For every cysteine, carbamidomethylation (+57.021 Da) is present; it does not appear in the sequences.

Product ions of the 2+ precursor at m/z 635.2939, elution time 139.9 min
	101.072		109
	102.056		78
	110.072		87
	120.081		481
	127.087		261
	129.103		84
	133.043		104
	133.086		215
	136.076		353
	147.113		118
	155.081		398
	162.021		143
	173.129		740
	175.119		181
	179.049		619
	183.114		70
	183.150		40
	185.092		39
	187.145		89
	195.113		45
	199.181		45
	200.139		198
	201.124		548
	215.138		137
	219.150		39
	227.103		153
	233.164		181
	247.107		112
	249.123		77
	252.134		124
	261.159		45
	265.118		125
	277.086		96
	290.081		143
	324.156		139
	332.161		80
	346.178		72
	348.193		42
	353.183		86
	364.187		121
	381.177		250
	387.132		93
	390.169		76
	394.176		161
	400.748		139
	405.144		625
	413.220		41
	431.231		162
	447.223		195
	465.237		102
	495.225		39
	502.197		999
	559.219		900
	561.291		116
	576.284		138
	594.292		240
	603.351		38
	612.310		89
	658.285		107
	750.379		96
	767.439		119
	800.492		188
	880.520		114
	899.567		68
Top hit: TVYTFVGPPEC
Confidence: 99%
Alternatives: none close
Modified residues: only the fixed ones | Precursor error: -1.2 ppm | Bonds covered: 8 of 10 | From protein: Formimidoyltransferase-cyclodeaminase (FTCD, O95954) | Protein positions: 47-57 | Protein's organism: Homo sapiens | Precursor neutral mass: 1268.573 Da | Order taken from the database: T1-V2, P9-E10
Ions assigned: Imm-E at 102.056; Imm-F at 120.081; int GP-CO at 127.087; Imm-C(cam) at 133.043; Imm-Y at 136.076; int GP at 155.081; a2 at 173.129; y1 at 179.049; b2-H2O at 183.114; int PP at 195.113; b2 at 201.124; int PE at 227.103; int YT-H2O at 247.107; int TF at 249.123; int GPP at 252.134; int YT at 265.118; y2-H2O at 290.081; int PPE at 324.156; b3-H2O at 346.178; int TFV at 348.193; b3 at 364.187; int GPPE at 381.177; y3-H2O at 387.132; y3 at 405.144; b4-H2O at 447.223; b4 at 465.237; y4 at 502.197; y5 at 559.219; b5-H2O at 594.292; y6 at 658.285; b7-H2O at 750.379

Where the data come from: The sample analysed here came from Homo sapiens. The sample: method: Q Exactive, LC-MS/MS. Fragmentation type: HCD.